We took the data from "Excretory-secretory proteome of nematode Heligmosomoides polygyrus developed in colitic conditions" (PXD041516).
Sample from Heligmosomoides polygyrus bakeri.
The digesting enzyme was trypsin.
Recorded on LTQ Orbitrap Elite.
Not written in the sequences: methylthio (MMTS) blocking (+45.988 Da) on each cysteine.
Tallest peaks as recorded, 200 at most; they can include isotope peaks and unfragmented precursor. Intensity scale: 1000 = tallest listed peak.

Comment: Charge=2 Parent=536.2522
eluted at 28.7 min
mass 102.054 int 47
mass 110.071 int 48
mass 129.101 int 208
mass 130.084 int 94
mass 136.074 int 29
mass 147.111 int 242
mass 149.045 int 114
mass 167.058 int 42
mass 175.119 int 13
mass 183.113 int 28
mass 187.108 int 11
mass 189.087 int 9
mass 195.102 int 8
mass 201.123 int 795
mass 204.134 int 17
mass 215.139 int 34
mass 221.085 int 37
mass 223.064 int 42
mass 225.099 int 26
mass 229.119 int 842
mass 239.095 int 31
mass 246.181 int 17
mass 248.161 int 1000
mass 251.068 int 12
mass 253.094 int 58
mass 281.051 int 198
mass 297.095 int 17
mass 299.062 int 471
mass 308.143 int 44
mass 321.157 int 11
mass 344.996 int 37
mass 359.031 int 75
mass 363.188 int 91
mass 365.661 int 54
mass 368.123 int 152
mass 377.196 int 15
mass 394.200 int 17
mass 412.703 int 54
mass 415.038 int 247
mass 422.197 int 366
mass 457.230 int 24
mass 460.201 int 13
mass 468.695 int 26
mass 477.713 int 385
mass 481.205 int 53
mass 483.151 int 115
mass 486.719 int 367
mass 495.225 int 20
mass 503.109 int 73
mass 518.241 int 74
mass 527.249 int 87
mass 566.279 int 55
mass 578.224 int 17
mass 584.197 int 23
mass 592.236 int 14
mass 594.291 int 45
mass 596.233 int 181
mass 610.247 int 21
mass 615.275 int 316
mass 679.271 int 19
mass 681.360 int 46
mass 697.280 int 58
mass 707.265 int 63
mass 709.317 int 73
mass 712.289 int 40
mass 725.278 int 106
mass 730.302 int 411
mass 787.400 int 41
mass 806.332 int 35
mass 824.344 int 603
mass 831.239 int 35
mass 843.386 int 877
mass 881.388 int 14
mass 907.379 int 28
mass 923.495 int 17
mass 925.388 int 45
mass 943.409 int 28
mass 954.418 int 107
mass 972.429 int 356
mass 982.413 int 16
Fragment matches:
147.11 y1 +K
248.16 y2 +T
363.19 y3 +D
615.28 y5 +HD
308.14 y5^2+
730.30 y6 +D
843.39 y7 +L
422.20 y7^2+
972.43 y8 +E
486.72 y8^2+
229.12 b2 +VE
457.23 b4 +LD
594.29 b5 +H
709.32 b6 +D
824.34 b7 +D
925.39 b8 +T
129.10 y1-H2O
460.20 y4-H2O
712.29 y6-H2O
954.42 y8-H2O
477.71 y8-H2O^2+
806.33 b7-H2O
907.38 b8-H2O
201.12 a2
527.25 parent-H2O^2+
225.10 internal DH-CO
253.09 internal DH
368.12 internal DHD
481.21 internal LDHD
483.15 internal DHDD
495.23 internal ELDH
102.05 imm. E
110.07 imm. H
Candidates:
* VELDHDDTK (confidence 99%)
Modified residues: none
Theoretical neutral mass: 1070.4880 Da
Backbone bonds with an ion: 8 of 8
Protein's organism: Heligmosomoides polygyrus
Order not shown by the fragments: none